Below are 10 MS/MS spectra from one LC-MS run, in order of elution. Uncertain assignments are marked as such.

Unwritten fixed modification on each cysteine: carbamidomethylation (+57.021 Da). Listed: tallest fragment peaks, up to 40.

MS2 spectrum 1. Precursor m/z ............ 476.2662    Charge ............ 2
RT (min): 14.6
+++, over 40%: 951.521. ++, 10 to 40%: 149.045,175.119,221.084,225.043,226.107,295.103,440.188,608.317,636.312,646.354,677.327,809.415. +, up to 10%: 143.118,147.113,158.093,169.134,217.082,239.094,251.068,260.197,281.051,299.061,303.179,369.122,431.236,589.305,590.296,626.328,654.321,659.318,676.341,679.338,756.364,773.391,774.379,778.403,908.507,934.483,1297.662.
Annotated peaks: y_1 +R at 175.12 | y_1-NH3 at 158.09 | precursor at 951.52
Ranking:
#1 VFSGVSSLR, probability 0.35
#2 HLRQNQR, probability 0.10
#3 something unlisted, probability 0.55
The evidence is split between these peptides.
Measured neutral mass: 950.518 Da
Another precursor seems to contribute: EDGRPVPSGTQQR/3 at m/z 476.24, with y_2 at 303.18 | y_3 at 431.24 | y_5 at 589.31 | b_6 at 654.32 | y_6 at 676.34 | y_7 at 773.39 | y_12 at 1297.66

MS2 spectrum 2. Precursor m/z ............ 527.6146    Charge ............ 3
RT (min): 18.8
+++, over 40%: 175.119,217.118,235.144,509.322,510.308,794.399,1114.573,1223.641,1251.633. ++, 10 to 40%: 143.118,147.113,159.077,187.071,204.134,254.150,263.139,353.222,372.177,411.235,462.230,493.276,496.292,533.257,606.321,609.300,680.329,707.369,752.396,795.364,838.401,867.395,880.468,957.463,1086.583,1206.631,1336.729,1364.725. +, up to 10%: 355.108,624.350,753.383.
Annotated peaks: none made
Ranking: not identified
Measured neutral mass: 1579.822 Da

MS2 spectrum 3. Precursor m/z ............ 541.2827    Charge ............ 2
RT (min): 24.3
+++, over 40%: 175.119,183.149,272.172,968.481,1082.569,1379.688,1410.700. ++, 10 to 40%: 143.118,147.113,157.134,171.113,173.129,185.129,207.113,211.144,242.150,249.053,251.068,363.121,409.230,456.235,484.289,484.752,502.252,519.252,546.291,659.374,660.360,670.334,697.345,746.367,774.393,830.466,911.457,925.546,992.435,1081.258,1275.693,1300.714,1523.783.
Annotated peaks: none made
Ranking: unassigned
Measured neutral mass: 1080.551 Da

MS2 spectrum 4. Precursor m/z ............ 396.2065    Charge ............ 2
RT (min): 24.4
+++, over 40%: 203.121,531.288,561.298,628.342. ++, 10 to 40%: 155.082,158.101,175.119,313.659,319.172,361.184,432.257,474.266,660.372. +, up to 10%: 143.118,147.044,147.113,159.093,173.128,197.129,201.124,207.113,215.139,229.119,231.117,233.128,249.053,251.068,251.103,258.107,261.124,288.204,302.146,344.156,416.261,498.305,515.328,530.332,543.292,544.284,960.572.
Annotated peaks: y_1 +R at 175.12 | y_3 +GS at 319.17 | y_4 +I at 432.26 | y_5 +E at 561.30 | y_6 +V at 660.37 | b_2 +MV at 231.12 | y_3-NH3 at 302.15 | y_5-H2O at 543.29 | a_2 at 203.12 | int(VE-CO) at 201.12 | int(VE) at 229.12
Ranking:
#1 MVEIGSR, probability 0.90
Calculated mass: 790.4007 Da
Measured neutral mass: 790.398 Da

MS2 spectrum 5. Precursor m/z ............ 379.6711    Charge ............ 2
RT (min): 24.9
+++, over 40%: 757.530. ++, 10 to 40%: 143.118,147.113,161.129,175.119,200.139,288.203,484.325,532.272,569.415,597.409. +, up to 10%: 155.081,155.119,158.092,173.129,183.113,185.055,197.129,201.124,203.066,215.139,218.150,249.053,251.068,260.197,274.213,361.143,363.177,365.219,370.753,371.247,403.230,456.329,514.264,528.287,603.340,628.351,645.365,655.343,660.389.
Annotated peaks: none made
Ranking: no peptide assigned
Measured neutral mass: 757.328 Da

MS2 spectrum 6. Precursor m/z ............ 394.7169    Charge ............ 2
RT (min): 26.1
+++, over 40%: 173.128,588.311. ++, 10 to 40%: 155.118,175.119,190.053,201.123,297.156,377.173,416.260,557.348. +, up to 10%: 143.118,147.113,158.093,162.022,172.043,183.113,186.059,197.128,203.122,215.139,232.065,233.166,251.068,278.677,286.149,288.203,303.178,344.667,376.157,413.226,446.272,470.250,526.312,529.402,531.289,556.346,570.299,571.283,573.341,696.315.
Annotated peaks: y_1 +R at 175.12 | y_3 +GA at 303.18 | y_4 +L at 416.26 | y_5 +D at 531.29 | y_6 +G at 588.31 | b_2 +SI at 201.12 | y_1-NH3 at 158.09 | y_3-NH3 at 286.15 | y_6-H2O at 570.30 | y_6-NH3 at 571.28 | b_2-H2O at 183.11 | a_2 at 173.13
Ranking:
#1 SIGDLGAR, probability 0.90
Calculated mass: 787.4188 Da
Measured neutral mass: 787.419 Da

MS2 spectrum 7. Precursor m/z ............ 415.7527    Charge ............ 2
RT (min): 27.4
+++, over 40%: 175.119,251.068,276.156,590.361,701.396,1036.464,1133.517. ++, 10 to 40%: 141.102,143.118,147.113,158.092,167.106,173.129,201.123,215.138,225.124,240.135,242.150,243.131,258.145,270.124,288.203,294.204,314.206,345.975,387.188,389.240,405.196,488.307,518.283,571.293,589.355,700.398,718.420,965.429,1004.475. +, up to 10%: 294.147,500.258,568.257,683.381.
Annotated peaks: y_1 +K at 147.11 | y_2 +E at 276.16 | y_3 +L at 389.24 | y_4 +V at 488.31 | y_5 +T at 589.36 | b_2 +LQ at 242.15 | y_2-H2O at 258.15 | b_2-NH3 at 225.12 | int(TVL) at 314.21
Ranking:
#1 LQTVLEK, probability 0.90
Calculated mass: 829.4909 Da
Measured neutral mass: 829.491 Da

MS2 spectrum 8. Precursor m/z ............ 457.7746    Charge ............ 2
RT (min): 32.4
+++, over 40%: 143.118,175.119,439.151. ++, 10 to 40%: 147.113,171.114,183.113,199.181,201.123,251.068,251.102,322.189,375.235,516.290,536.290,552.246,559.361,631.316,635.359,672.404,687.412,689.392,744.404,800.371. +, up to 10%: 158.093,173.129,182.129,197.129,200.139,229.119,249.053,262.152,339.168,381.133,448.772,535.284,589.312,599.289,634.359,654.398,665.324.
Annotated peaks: y_1 +R at 175.12 | y_2 +S at 262.15 | y_3 +L at 375.24 | y_5 +AL at 559.36 | y_6 +Q at 687.41 | y_1-NH3 at 158.09 | b_3-NH3 at 339.17 | a_2 at 200.14 | precursor-H2O++ at 448.77
Ranking:
#1 QVQALLSR, probability 0.80
#2 something unlisted, probability 0.20
Measured neutral mass: 913.535 Da

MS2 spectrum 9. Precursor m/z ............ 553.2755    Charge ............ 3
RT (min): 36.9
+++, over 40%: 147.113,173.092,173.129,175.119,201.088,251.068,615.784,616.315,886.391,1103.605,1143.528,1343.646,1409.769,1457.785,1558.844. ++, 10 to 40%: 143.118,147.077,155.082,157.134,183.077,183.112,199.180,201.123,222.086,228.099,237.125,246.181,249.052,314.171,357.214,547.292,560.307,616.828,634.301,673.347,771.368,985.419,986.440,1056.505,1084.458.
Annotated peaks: none made
Ranking: no confident match
Measured neutral mass: 1656.805 Da

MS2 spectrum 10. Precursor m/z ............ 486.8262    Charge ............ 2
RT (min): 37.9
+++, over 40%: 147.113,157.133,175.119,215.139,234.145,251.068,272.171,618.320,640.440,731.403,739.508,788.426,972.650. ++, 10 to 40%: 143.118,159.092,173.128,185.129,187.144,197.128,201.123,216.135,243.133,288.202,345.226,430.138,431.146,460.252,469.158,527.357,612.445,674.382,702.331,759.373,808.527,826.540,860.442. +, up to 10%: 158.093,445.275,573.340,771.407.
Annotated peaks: none made
Ranking: no peptide assigned
Measured neutral mass: 971.638 Da

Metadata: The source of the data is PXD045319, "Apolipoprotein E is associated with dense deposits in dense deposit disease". The specimen is from Homo sapiens. The study compares the glomerular proteome of two forms of C3 glomerulopathy, dense deposit disease and C3 glomerulonephritis, to explain why deposits appear dense only in dense deposit disease. Glomeruli were laser-microdissected from kidney biopsies of patient cases and controls and analysed by label-free LC-MS/MS. Experimental condition: material: laser-microdissected glomeruli (FFPE kidney biopsy); clinical group: C3 glomerulonephritis. Digestion: trypsin.